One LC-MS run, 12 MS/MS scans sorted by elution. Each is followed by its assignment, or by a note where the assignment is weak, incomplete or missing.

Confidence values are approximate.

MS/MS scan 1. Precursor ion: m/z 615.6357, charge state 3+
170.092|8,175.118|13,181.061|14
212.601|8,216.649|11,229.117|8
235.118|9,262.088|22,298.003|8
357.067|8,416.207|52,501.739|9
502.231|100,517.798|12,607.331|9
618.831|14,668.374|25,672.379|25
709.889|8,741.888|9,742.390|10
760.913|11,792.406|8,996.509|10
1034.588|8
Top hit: NM[Oxidation]TM[Oxidation]VMAPHKGSKPQR
Confidence: 90%
Explained intensity: 37% | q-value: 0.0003 | From protein: Translation initiation factor IF-3 (infC, Q0RF98) | Precursor neutral mass: 1843.885 Da
Peak annotations: y1 175.118, b2 262.088, y9++ 517.798, y11++ 618.831, y12++ 668.374, y6 672.379, y13-CH4SO++ 709.889, y13++ 741.888, y13++ 13C 742.390, y14++ 792.406, y9 1034.588

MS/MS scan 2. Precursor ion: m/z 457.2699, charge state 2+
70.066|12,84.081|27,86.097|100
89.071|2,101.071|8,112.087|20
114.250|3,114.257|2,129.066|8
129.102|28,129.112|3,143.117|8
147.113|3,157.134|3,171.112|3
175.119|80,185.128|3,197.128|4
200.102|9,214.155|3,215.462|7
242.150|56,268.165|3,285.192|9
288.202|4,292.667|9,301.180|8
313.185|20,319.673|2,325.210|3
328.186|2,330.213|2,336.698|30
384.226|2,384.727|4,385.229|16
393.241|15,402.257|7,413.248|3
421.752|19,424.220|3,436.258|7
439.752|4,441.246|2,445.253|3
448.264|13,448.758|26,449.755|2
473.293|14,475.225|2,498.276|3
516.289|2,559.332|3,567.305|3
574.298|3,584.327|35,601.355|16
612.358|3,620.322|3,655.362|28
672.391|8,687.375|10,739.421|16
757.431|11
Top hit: AGLAQAARR
Confidence: 99%
Explained intensity: 79% | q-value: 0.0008 | From protein: Stress-inducible protein putative adenine nucleotide-binding domain (FRAAL4243, Q0RHY8) | Precursor neutral mass: 912.525 Da
Peak annotations: Imm-L/I 86.097, a2 101.071, Imm-R-NH3 112.087, b2 129.066, Imm-R 129.112, int(GL-CO) 143.117, int(LA-CO) 157.134, int(GL) 171.112, y1 175.119, int(LA) 185.128, int(AQ) 200.102, a3 214.155, b3 242.150, a4 285.192, y5-NH3++ 292.667, y5++ 301.180, b4 313.185, y6-NH3++ 328.186, y6++ 336.698, int(LAQA) 384.226, y7-NH3++ 384.727, y3-NH3 385.229, y7++ 393.241, y3 402.257, a5 413.248, y8++ 421.752, b5-NH3 424.220, b5 441.246, precursor-H2O++ 448.264, precursor-NH3++ 448.758, y4 473.293, y5-NH3 584.327, y5 601.355, y6-NH3 655.362, y6 672.391, b8 739.421

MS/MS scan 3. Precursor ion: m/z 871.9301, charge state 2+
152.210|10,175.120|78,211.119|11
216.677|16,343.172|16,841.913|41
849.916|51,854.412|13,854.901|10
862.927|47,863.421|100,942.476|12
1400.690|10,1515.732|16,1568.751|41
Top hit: ARDTAGSAAGSASQTVHR
Confidence: 60%
Precursor neutral mass: 1741.846 Da
Peak annotations: y1 175.120, b2-NH3 211.119, b3 343.172, precursor-H2O++ 862.927, precursor-NH3++ 863.421, y9 942.476, y15 1400.690, y16 1515.732, b17 1568.751

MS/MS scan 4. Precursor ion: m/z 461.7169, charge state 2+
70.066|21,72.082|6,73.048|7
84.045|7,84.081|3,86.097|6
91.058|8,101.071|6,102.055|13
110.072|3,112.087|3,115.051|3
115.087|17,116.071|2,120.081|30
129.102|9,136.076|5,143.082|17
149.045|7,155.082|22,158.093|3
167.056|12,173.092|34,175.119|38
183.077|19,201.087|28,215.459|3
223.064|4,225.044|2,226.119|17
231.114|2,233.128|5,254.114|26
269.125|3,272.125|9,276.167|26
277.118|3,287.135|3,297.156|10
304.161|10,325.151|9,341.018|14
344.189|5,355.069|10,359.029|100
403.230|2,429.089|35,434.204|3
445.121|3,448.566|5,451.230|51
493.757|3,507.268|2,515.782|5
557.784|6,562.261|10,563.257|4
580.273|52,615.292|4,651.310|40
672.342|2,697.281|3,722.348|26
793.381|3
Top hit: EAAAEFER
Confidence: 99%
Explained intensity: 53% | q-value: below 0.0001 | From protein: methylmalonyl-CoA mutase (mutB, Q0RFZ8) | Precursor neutral mass: 921.419 Da
Peak annotations: Imm-E-H2O 84.045, a1 102.055, Imm-R-NH3 112.087, int(AA-CO) 115.087, Imm-F 120.081, int(AA) 143.082, y1-NH3 158.093, a2 173.092, y1 175.119, b2-H2O 183.077, b2 201.087, b3-H2O 254.114, b3 272.125, int(EF) 277.118, y2-NH3 287.135, y2 304.161, b4-H2O 325.151, y3-NH3 434.204, y3 451.230, y4-H2O 562.261, y4 580.273, y5 651.310, y6 722.348, y7 793.381

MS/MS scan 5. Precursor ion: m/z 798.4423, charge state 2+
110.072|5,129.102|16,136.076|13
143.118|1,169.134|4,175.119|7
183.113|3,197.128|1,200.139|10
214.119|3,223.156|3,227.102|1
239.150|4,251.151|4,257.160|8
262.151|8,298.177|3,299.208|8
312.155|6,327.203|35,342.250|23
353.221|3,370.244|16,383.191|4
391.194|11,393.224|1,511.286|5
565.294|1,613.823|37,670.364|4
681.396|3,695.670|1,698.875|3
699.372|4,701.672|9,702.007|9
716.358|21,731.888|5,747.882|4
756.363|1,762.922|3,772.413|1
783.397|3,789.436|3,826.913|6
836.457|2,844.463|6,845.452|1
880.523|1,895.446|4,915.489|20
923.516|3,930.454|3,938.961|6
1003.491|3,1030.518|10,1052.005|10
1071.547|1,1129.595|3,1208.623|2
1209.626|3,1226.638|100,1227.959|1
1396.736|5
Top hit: AKGIPVDAKPLDESR
Confidence: 99%
Explained intensity: 67% | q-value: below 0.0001 | From protein: NADH-quinone oxidoreductase subunit B (nuoB, Q0RRW7) | Precursor neutral mass: 1594.870 Da
Peak annotations: int(PV-CO) 169.134, y1 175.119, b2-NH3 183.113, int(PV) 197.128, b2 200.139, b3-H2O 239.150, b3 257.160, y2 262.151, int(KGI) 299.208, int(PVD) 312.155, a4 342.250, b4-NH3 353.221, b4 370.244, int(PVDA) 383.191, y3 391.194, int(PVDAK) 511.286, y10++ 565.294, y11++ 613.823, y12++ 670.364, b7 681.396, y13++ 698.875, y13++ 13C 699.372, y6 716.358, y14++ 762.922, precursor-H2O++ 789.436, b9 880.523, y8 915.489, y9 1030.518, y10 1129.595, y11-H2O 1208.623, y11-H2O 13C 1209.626, y11 1226.638, y13 1396.736

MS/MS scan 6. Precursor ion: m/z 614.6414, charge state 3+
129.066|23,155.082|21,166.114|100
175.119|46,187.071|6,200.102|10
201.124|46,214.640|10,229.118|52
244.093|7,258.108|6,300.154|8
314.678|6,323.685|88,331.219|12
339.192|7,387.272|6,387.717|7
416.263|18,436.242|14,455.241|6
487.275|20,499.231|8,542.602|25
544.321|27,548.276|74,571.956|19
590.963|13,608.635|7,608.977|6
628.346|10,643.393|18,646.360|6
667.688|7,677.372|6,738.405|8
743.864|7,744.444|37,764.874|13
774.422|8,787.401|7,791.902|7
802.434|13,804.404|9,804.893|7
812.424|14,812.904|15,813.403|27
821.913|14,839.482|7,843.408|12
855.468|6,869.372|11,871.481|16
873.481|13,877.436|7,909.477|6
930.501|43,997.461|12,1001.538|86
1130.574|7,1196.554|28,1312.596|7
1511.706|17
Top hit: AGAPGEDRDLVDLSDRR
Confidence: 90%
Explained intensity: 47% | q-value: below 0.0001 | From protein: Arginine biosynthesis bifunctional protein ArgJ (argJ, Q0RFA7) | Precursor neutral mass: 1840.902 Da
Peak annotations: b2 129.066, y2++ 166.114, y1 175.119, b3 200.102, y5-H2O++ 314.678, y5++ 323.685, y2 331.219, y8++ 487.275, y14+++ 548.276, y15+++ 571.956, y16+++ 590.963, precursor-H2O+++ 608.635, y5-H2O 628.346, y5 646.360, y13-NH3++ 764.874, y14-H2O++ 812.904, y14-NH3++ 813.403, y14++ 821.913, b9 869.372, y16-NH3++ 877.436, b12 1196.554, b15 1511.706

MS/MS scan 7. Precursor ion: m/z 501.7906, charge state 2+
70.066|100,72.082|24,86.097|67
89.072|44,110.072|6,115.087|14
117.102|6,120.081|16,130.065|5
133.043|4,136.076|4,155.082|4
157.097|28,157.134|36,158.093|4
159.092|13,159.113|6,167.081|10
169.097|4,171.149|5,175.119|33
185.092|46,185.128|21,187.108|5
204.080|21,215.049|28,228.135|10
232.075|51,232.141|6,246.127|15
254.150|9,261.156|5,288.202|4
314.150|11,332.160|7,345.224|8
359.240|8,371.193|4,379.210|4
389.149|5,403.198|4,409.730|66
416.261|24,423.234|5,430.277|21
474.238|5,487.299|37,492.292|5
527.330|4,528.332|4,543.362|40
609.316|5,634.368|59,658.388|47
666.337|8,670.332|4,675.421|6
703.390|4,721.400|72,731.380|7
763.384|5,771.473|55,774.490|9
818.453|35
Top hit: LAPSFAALGR
Confidence: 99%
Explained intensity: 57% | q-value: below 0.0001 | From protein: Beta-ketoadipyl CoA thiolase with thiolase-like domain, phenylacetic acid metabolism (FRAAL3092, Q0RL69) | Precursor neutral mass: 1001.567 Da
Peak annotations: Imm-P 70.066, Imm-L/I 86.097, Imm-F 120.081, int(PS-CO) 157.097, a2 157.134, y1-NH3 158.093, int(PS-H2O) 167.081, int(AP) 169.097, y1 175.119, int(PS) 185.092, b2 185.128, y2 232.141, int(PSF-H2O) 314.150, int(PSF) 332.160, y3 345.224, int(APSF) 403.198, y8++ 409.730, y4 416.261, int(PSFAA) 474.238, y5 487.299, y6 634.368, y7-H2O 703.390, y7 721.400, y8 818.453
Looks chimeric with: AGGAHYLAPGWFTR (3+), giving y3 423.234, y4 609.316, y5 666.337, b7 670.332, y6 763.384

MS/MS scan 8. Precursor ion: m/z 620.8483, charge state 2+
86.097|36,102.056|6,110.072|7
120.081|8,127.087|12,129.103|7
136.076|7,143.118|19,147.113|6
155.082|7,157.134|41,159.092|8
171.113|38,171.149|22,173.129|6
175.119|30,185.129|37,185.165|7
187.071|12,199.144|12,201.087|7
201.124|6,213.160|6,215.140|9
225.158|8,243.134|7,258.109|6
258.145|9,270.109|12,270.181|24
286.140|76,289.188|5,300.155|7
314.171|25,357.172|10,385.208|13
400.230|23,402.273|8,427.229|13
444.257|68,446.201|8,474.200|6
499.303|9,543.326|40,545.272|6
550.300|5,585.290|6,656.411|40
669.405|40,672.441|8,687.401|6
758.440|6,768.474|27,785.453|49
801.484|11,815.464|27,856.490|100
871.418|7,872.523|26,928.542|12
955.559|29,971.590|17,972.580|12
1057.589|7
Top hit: ADVVAELVPTAR
Confidence: 99%
Explained intensity: 61% | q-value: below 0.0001 | From protein: DUF427 domain-containing protein (FRAAL4754, Q0RGJ2) | Precursor neutral mass: 1239.682 Da
Peak annotations: Imm-L/I 86.097, Imm-E 102.056, int(VA-CO) 143.118, int(VA) 171.113, int(VV-CO) 171.149, y1 175.119, int(LV-CO) 185.165, b2 187.071, int(VV) 199.144, int(AE) 201.087, int(LV) 213.160, int(EL-CO) 215.140, int(EL) 243.134, a3 258.145, int(VVA) 270.181, b3 286.140, int(VAE) 300.155, int(DVV) 314.171, b4 385.208, y4-NH3 427.229, y4 444.257, y5 543.326, b6 585.290, y6 656.411, y7 785.453, y8 856.490, y9 955.559
Looks chimeric with: GPDGFVGLVPAGR (2+), giving b2 155.082, b3 270.109, y4 400.230, b5 474.200, y5 499.303, y7 669.405, y8 768.474

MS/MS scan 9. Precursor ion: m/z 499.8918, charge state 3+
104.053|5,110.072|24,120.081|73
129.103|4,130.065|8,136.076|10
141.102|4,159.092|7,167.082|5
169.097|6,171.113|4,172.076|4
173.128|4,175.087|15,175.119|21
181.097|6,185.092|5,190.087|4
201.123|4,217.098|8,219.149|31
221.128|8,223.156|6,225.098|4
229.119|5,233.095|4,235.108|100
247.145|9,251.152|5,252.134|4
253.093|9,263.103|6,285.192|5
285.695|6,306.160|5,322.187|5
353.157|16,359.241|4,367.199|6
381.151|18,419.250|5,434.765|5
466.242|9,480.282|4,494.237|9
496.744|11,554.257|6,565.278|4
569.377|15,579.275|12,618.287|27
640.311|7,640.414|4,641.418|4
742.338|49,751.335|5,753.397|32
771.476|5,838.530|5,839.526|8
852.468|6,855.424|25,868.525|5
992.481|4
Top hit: DFGADHIYC[Carbamidomethyl]LMR
Confidence: 99%
Explained intensity: 57% | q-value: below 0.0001 | From protein: Uncharacterized protein (FRAAL1240, Q0RRB9) | Precursor neutral mass: 1496.654 Da
Peak annotations: Imm-M 104.053, Imm-H 110.072, Imm-F 120.081, Imm-Y 136.076, y1 175.119, int(HI-CO) 223.156, int(DH-CO) 225.098, a2 235.108, int(HI) 251.152, int(DH) 253.093, b2 263.103, y2 306.160, int(GADH) 381.151, y7++ 496.744, y8++ 554.257, y4 579.275, y10++ 618.287, y5 742.338, y6 855.424, y7 992.481
Looks chimeric with: FVLC[Carbamidomethyl]LGYK (2+), giving b2 247.145, y3 367.199, y4 480.282, y5 640.311, y6 753.397, y7 852.468

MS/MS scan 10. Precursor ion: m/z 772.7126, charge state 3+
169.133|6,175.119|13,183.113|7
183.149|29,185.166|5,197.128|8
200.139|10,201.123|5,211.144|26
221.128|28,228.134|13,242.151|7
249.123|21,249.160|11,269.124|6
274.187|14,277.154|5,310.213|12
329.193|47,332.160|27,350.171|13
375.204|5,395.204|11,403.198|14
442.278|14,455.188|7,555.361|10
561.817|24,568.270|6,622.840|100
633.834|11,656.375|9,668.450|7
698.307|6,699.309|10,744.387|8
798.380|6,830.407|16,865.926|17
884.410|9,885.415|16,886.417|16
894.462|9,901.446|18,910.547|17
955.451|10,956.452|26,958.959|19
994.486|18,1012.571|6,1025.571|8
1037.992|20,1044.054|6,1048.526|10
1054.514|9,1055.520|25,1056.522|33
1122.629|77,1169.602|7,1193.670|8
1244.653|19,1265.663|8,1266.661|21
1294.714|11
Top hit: GALSADAAGDQDPRDDFALIAAR
Confidence: 90%
Explained intensity: 24% | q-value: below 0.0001 | From protein: Mycothiol-dependent maleylpyruvate isomerase metal-binding domain-containing protein (FRAAL4123, Q0RIA6) | Precursor neutral mass: 2315.116 Da
Peak annotations: y1 175.119, b3 242.151, b7-H2O 568.270, y11++ 622.840, y13++ 744.387, y15++ 830.407, y16++ 865.926, y17++ 901.446, y18++ 958.959, y19++ 994.486, y20++ 1037.992

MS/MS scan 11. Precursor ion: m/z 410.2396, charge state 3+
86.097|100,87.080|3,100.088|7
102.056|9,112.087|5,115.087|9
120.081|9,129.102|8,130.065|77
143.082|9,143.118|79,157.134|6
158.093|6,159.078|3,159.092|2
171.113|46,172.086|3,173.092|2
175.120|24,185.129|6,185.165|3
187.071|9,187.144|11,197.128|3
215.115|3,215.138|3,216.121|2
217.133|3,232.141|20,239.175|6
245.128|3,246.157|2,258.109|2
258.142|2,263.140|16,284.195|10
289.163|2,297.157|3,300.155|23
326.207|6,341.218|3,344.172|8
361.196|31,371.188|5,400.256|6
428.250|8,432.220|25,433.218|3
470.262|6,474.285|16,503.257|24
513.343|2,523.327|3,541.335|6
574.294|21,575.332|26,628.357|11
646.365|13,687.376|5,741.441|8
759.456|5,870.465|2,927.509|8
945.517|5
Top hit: AVLGELATIWR
Confidence: 99%
Explained intensity: 61% | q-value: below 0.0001 | From protein: NADH dehydrogenase/NAD(P)H nitroreductase (FRAAL2428, Q0RN18) | Precursor neutral mass: 1227.697 Da
Peak annotations: Imm-L/I 86.097, Imm-E 102.056, Imm-R-NH3 112.087, a2 143.118, int(LA-CO) 157.134, y1-NH3 158.093, int(GE-CO) 159.078, Imm-W 159.092, b2 171.113, int(AT) 173.092, y1 175.120, int(LA) 185.129, int(GE) 187.071, int(TI-CO) 187.144, int(TI-H2O) 197.128, int(TI) 215.138, b3 284.195, int(LGE) 300.155, b4 341.218, y2-NH3 344.172, y2 361.196, b5 470.262, y3 474.285, y4 575.332, y5-H2O 628.357, y5 646.365, y6-H2O 741.441, y6 759.456, y8-H2O 927.509, y8 945.517

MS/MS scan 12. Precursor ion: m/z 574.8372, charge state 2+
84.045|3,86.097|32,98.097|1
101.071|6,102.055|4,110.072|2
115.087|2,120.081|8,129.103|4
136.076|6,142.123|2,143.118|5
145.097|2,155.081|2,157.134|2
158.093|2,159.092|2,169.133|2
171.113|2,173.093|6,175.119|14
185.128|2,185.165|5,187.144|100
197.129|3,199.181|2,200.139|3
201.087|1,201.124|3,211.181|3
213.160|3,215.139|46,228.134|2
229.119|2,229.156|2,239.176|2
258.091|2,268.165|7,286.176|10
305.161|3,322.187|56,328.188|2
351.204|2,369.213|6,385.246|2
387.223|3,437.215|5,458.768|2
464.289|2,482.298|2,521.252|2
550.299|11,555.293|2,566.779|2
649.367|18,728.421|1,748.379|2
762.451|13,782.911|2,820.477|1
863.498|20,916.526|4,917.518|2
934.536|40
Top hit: TLATLVLDFR
Confidence: 99%
Explained intensity: 85% | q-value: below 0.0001 | From protein: non-specific serine/threonine protein kinase (FRAAL3895, Q0RIX7) | Precursor neutral mass: 1147.660 Da
Peak annotations: Imm-L/I 86.097, Imm-F 120.081, int(AT-CO) 145.097, int(AT-H2O) 155.081, int(LA-CO) 157.134, y1-NH3 158.093, int(AT) 173.093, y1 175.119, int(LA) 185.128, int(LV-CO) 185.165, a2 187.144, b2-H2O 197.129, int(LD-CO) 201.124, int(LV) 213.160, b2 215.139, int(LD) 229.119, b3-H2O 268.165, b3 286.176, y2-NH3 305.161, y2 322.187, int(VLD) 328.188, b4-H2O 369.213, int(ATLV) 385.246, b4 387.223, y3 437.215, y8-H2O++ 458.768, b5-H2O 482.298, y4 550.299, y5 649.367, y6 762.451, y7 863.498, y8-H2O 916.526, y8 934.536

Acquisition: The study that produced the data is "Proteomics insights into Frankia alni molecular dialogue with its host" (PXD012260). The origin of the sample is Frankia alni ACN14a. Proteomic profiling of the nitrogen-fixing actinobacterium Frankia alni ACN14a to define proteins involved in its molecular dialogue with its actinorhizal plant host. Sample details: strain: ACN14a. The proteins underwent trypsin digestion. Measured on Q Exactive.